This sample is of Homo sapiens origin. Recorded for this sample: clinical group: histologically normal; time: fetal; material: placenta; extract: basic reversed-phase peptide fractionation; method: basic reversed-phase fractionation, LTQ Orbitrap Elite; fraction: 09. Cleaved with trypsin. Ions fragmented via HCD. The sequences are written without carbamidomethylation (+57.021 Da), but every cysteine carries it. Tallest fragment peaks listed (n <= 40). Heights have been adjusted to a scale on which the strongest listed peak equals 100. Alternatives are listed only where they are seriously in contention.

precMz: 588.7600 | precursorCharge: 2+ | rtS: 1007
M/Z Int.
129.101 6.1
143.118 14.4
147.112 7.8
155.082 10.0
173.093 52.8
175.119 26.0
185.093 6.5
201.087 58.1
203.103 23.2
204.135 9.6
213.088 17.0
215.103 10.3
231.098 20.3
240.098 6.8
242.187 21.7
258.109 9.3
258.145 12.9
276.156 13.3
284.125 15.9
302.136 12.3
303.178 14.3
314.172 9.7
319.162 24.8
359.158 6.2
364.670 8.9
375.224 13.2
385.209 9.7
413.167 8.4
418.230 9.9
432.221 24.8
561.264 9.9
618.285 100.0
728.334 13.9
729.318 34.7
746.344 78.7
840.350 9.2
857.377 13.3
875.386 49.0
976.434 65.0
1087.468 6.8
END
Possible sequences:
1. AETEQGEQ[+0.9840]QR (0.90)
2. AETEQGEQQ[+0.9840]R (0.05)
Modified residues: deamidation on Q8
Molecular formula: C45H73N15O22
Calculated monoisotopic mass: 1175.5055 Da
Precursor mass error: -0.0 ppm
Explained intensity: 78%
Backbone bonds with an ion: 8 of 9
Species: Homo sapiens
Measured neutral mass: 1175.505 Da
Order taken from the database: A1-E2
Peak identities, taking the likeliest candidate: 618.285 (y5), 746.344 (y6), 976.434 (y8), 201.087 (b2), 173.093 (a2), 875.386 (y7), 729.318 (y6-NH3), 175.119 (y1), 432.221 (y3), 203.103 (int(ET-CO)), 231.098 (int(ET)), 213.088 (int(ET-H2O)), 284.125 (b3-H2O), 303.178 (y2), 728.334 (y6-H2O), 857.377 (y7-H2O), 302.136 (b3), 561.264 (y4), 258.109 (int(EQ)), 364.670 (y6-H2O 2+), 413.167 (b4-H2O), 240.098 (int(EQ-H2O)), 1087.468 (y9-H2O), 359.158 (int(TEQ))